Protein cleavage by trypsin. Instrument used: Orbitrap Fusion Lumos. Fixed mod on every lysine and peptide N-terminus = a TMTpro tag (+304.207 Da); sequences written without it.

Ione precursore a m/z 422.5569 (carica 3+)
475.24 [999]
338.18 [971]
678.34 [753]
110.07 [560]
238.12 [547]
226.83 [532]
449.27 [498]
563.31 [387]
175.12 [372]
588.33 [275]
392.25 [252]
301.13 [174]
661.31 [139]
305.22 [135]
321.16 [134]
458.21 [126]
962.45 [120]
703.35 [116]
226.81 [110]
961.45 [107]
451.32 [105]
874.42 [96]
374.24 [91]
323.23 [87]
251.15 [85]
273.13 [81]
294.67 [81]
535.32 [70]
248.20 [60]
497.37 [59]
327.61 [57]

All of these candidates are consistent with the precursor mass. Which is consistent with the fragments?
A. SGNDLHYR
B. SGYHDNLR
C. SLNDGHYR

A. Matches among the b and y ions: 12 for A, 4 for B and 6 for C.

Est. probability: 99%
Peak assignments:
110.07 immonium H
175.12 y1
238.12 y3 2+
251.15 int LH
273.13 y6 3+
294.67 y4 2+
301.13 int HY
305.22 cleaved tag
321.16 y2-NH3
338.18 y2
392.25 b1
449.27 b2
458.21 y3-NH3
475.24 y3
535.32 a3
563.31 b3
588.33 y4
661.31 b4-NH3
678.34 b4
703.35 y5
874.42 y7